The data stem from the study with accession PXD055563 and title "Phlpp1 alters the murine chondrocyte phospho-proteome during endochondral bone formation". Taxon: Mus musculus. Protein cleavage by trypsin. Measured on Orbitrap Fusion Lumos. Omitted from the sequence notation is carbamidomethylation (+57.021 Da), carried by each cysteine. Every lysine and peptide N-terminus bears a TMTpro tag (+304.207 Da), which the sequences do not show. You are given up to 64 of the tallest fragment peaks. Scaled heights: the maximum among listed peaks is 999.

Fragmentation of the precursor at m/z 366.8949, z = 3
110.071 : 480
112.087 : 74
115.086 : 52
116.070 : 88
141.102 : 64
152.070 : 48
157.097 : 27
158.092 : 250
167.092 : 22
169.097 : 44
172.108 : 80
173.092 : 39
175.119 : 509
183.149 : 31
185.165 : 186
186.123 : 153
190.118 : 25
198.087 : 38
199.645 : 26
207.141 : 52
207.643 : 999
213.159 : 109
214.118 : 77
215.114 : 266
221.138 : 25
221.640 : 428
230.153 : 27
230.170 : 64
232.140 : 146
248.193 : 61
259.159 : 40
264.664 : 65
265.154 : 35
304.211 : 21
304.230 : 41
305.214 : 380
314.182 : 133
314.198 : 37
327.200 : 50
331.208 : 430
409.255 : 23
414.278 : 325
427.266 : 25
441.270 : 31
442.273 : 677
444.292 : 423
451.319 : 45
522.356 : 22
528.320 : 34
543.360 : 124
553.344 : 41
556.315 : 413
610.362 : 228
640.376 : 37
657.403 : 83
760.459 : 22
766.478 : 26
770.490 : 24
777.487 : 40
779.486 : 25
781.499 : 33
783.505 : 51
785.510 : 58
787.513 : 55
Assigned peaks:
  442.273 b1
  175.119 y1
  110.071 Imm-H
  331.208 y3
  221.640 b1++
  444.292 y4
  556.315 b2
  305.214 cleaved tag
  414.278 a1
  215.114 y2-NH3
  158.092 y1-NH3
  185.165 internal-VI-CO
  186.123 internal-NV-CO
  232.140 y2
  314.182 y3-NH3
  543.360 y5
  213.159 internal-VI
  657.403 y6
  214.118 internal-NV
  112.087 Imm-R-NH3
  327.200 internal-NVI
  640.376 y6-NH3
  528.320 a2
  157.097 internal-VG
  427.266 y4-NH3
Candidate sequences:
- HNVIVGR, very high
Modifications: only the fixed ones
Molecular formula: C42[13C]7H84N14[15N]2O12
Calculated mass: 1097.6630 Da
Error: -0.1 ppm
Matched intensity: 68%
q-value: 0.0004
From protein: Structural maintenance of chromosomes protein 3 (Smc3, Q9CW03)
Neutral mass: 1097.663 Da
Residues whose order the peaks leave open: none